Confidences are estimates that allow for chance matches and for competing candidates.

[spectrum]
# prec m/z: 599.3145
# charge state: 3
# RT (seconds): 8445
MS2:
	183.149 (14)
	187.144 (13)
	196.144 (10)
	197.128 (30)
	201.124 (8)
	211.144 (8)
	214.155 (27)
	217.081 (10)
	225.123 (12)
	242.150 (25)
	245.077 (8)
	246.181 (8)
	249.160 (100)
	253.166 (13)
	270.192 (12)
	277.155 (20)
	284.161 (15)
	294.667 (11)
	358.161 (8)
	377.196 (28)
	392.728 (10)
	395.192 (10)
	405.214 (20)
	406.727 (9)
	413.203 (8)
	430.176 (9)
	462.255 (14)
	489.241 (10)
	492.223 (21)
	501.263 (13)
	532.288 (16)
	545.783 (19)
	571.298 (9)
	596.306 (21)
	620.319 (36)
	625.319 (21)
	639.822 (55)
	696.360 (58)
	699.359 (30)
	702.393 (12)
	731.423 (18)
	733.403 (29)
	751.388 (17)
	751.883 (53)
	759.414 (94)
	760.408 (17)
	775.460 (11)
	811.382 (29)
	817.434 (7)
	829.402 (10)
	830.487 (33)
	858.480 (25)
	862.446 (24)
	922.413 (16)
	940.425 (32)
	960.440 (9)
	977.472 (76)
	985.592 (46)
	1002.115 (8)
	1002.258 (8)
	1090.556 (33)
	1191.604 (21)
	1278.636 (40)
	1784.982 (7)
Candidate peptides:
1. YLQLSTIDELKDMAR	99%
Theoretical neutral mass: 1794.9186 Da | Share of listed intensity explained: 54% | Backbone bonds with an ion: 11 of 14 | Neutral mass: 1794.922 Da
Annotated peaks:
201.124 int(LS)
214.155 int(LQ-28)
217.081 int(DE-28)
242.150 int(LQ)
245.077 int(DE)
249.160 a2
277.155 b2
358.161 int(IDE)
377.196 y3
405.214 b3
489.241 y8(2+)
492.223 y4
545.783 y9(2+)
596.306 y10(2+)
620.319 y5
639.822 y11(2+)
696.360 y12(2+)
733.403 y6
751.388 y13-18(2+)
751.883 y13-17(2+)
862.446 y7
960.440 y8-17
977.472 y8
1090.556 y9
1191.604 y10
1278.636 y11
Likely also present: LRPGM[+15.9949]QIPLSELVTVK [z=3] - y2 246.181, b2 270.192, b5 571.298, b6 699.359, y7 775.460, y9 985.592

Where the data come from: The specimen is from Chlorobaculum tepidum TLS. Recorded for this sample: material: whole cell lysate; time: 40 hours post incubation. Digested with trypsin. MS/MS fragmentation: HCD.